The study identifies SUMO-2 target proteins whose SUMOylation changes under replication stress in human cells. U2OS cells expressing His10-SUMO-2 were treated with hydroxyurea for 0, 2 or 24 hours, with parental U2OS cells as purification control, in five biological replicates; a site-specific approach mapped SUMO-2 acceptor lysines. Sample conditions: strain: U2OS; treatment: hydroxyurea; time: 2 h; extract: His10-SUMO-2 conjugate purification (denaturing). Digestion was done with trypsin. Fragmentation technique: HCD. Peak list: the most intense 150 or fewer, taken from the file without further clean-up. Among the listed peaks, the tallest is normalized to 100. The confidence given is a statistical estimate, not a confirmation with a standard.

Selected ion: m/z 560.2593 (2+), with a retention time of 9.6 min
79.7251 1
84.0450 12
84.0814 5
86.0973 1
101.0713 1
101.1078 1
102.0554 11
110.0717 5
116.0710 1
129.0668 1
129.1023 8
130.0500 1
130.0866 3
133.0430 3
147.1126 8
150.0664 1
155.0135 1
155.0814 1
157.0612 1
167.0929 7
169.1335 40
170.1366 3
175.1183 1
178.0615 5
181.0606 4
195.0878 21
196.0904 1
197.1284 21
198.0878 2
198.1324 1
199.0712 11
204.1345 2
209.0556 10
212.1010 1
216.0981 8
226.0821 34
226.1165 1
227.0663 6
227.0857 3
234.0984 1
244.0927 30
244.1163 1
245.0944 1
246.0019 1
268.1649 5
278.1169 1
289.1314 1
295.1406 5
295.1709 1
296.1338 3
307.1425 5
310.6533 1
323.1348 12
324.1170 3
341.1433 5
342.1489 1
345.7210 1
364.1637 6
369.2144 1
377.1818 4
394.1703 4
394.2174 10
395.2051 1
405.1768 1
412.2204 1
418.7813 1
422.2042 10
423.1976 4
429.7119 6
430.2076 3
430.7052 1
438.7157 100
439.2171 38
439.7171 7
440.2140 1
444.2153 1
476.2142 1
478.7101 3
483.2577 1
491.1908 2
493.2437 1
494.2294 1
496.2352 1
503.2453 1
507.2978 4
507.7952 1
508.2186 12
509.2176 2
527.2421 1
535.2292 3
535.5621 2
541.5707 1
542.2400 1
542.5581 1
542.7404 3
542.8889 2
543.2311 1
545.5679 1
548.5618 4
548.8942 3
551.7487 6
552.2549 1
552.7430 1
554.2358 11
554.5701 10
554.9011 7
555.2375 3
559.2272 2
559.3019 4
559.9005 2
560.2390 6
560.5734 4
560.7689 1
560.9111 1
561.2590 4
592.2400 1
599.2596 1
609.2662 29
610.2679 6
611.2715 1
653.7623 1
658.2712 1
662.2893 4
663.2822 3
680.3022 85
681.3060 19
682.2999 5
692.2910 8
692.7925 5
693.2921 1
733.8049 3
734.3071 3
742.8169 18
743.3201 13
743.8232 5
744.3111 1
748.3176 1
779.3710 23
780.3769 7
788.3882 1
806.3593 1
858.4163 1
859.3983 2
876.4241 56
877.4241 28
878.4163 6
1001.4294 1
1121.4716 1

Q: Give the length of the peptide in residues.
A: 10 residues in total.

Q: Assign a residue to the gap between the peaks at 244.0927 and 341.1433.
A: The separation is 97.0506, consistent with proline (P) at residue mass 97.0528.

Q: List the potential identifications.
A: ENPVATNSC(cam)K, probability 99%

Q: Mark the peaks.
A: 438.7157 [y8²⁺]; 680.3022 [y6]; 876.4241 [y8]; 169.1335 [int PV-CO]; 439.2171 [y8²⁺ isotope]; 226.0821 [b2-H2O]; 244.0927 [b2]; 609.2662 [y5]; 877.4241 [y8 isotope]; 779.3710 [y7]; 197.1284 [int PV]; 681.3060 [y6 isotope]; 508.2186 [y4]; 84.0450 [imm(E-H2O)]; 323.1348 [b3-H2O]; 102.0554 [a1]; 422.2042 [b4-H2O]; 216.0981 [a2]; 129.1023 [y1-H2O]; 147.1126 [y1]; 439.7171 [y8²⁺ 2nd isotope]; 780.3769 [y7 isotope]; 227.0663 [b2-NH3]; 610.2679 [y5 isotope]; 551.7487 [prec-NH3²⁺]; 429.7119 [y8-H2O²⁺]; 268.1649 [int PVA]; 307.1425 [y2]; 341.1433 [b3]; 84.0814 [imm(K-NH3)]; 662.2893 [y6-H2O]; 663.2822 [y6-NH3]; 130.0866 [y1-NH3]; 227.0857 [b2-H2O isotope]; 296.1338 [y5-H2O²⁺]; 133.0430 [imm(C(cam))]; 170.1366 [int PV-CO isotope]; 324.1170 [b3-NH3]; 509.2176 [y4 isotope]; 491.1908 [y4-NH3]; 859.3983 [y8-NH3]; 494.2294 [b5-NH3]; 245.0944 [b2 isotope]; 198.1324 [int PV isotope]; 552.2549 [prec-NH3²⁺ isotope]; 493.2437 [b5-H2O]; 369.2144 [int PVAT]; 483.2577 [int PVATN]; 611.2715 [y5 2nd isotope]; 858.4163 [y8-H2O]; 101.1078 [imm(K)]; 342.1489 [b3 isotope]; 592.2400 [y5-NH3]; 212.1010 [int NP]; 289.1314 [y2-H2O]